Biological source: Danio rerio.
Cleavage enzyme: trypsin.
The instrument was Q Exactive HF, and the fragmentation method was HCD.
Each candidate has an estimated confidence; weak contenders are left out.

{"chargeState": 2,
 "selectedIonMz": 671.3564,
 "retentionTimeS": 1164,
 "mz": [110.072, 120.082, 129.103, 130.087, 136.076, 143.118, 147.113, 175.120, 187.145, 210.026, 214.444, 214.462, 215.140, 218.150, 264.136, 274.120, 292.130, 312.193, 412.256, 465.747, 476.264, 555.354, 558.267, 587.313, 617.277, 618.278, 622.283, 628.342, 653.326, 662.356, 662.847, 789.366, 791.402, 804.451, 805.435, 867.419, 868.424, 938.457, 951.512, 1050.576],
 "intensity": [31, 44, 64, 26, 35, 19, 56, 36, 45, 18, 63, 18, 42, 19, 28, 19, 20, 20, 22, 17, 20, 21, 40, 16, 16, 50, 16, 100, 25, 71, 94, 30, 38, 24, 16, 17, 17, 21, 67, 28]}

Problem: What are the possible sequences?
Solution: {"QYVFTKEEVAK": "secure"}

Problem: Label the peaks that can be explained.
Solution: 662.85 (precursor-NH3^2+) | 662.36 (precursor-H2O^2+) | 951.51 (y8) | 129.10 (y1-H2O) | 147.11 (y1) | 120.08 (imm. F) | 558.27 (y5-NH3) | 136.08 (imm. Y) | 264.14 (a2) | 1050.58 (y9) | 130.09 (y1-NH3) | 804.45 (y7) | 476.26 (y8^2+) | 292.13 (b2) | 274.12 (b2-H2O) | 218.15 (y2) | 622.28 (b5-NH3)

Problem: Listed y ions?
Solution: y1, y2, y7, y8 and y9.

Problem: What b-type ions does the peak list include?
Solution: b2.